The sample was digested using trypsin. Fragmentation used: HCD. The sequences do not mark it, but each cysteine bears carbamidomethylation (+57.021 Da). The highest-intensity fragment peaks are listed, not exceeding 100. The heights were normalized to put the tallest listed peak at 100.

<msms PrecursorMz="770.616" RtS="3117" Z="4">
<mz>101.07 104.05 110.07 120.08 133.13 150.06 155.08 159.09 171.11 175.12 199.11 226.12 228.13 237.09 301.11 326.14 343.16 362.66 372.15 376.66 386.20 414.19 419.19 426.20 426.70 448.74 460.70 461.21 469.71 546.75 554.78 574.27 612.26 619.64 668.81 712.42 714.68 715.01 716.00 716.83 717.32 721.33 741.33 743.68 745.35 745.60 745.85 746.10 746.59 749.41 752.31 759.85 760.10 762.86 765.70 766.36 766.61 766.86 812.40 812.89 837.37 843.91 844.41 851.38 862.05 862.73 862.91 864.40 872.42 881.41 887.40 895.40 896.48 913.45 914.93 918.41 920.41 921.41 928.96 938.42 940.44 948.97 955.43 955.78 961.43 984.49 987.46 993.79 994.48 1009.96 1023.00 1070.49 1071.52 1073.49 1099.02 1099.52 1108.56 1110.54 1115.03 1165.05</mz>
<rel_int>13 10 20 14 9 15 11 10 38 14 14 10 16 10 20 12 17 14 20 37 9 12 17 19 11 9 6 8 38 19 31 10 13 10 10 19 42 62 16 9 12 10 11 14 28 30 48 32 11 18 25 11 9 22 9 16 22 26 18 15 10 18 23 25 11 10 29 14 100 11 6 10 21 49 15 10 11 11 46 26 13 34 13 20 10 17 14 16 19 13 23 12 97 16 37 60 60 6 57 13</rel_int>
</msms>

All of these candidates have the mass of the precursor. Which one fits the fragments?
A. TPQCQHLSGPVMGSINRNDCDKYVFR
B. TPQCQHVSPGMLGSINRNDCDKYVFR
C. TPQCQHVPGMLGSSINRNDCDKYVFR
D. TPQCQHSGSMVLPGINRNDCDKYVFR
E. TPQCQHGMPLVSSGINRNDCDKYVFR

The answer is TPQCQHVSPGMLGSINRNDCDKYVFR, option B. The b and y ions that match come to 10 for A, 24 for B, 12 for C, 7 for D and 9 for E.

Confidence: 0.99
Peak labels:
ion	m/z
y1	175.12
y5	712.42
y7	987.46
y13(2+)	843.91
y14(2+)	872.42
y15(2+)	928.96
y15(3+)	619.64
y16(2+)	994.48
y17(2+)	1023.00
y18(2+)	1071.52
y18(3+)	714.68
y19(2+)	1115.03
y19(3+)	743.68
y23(3+)	918.41
y25(4+)	745.35
b2	199.11
b6	752.31
b6(2+)	376.66
b7	851.38
b7(2+)	426.20
b8	938.42
b8(2+)	469.71
b10(2+)	546.75
b11(2+)	612.26
b12(2+)	668.81
b8-18	920.41
b8-17	921.41
b8-18(2+)	460.70
a2	171.11
precursor-17(4+)	766.36
immonium Q	101.07
immonium M	104.05
immonium H	110.07
immonium F	120.08
y18(3+) M+1	715.01
y25(4+) M+1	745.60
y25(4+) M+2	745.85
y25(4+) M+3	746.10
precursor-17(4+) M+1	766.61
precursor-17(4+) M+2	766.86
y13(2+) M+1	844.41